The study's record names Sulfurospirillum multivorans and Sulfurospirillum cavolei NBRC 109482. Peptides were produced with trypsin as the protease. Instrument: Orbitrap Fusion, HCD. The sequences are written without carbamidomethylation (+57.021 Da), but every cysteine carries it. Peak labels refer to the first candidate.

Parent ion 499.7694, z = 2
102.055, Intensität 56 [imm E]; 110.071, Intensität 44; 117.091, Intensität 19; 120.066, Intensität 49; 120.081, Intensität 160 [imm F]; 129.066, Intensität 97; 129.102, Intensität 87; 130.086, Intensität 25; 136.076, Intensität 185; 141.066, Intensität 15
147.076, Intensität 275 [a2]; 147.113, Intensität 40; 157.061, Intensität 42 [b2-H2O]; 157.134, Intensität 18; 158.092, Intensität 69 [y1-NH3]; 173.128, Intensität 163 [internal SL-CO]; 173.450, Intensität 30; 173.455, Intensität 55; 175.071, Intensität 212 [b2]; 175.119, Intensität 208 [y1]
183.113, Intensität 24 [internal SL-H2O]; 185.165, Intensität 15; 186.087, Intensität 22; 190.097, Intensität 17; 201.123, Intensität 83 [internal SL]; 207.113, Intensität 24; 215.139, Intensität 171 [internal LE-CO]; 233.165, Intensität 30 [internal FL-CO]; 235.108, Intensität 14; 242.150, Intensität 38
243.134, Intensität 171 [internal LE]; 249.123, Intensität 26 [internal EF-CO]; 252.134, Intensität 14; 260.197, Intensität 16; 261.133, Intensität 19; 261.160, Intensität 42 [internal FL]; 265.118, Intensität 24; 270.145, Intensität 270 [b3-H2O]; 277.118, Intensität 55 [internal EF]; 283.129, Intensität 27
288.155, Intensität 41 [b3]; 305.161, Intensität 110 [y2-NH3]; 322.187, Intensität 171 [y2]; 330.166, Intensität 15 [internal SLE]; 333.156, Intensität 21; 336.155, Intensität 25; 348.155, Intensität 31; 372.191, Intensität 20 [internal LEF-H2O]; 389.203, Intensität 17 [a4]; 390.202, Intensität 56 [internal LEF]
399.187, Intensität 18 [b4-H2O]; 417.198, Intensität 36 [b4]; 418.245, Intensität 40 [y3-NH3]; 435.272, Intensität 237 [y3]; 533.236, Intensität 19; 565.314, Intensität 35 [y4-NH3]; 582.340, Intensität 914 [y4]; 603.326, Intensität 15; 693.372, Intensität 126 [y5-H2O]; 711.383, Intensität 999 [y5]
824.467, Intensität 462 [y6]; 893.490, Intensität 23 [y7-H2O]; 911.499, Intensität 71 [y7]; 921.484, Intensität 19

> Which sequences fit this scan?
SSLEFLFR
P(correct): 0.99
Other candidates: none

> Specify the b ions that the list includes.
b2, b3 and b4.

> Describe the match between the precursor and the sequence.
The theoretical value, m/z 499.7689, yields a relative error of +1.0 ppm.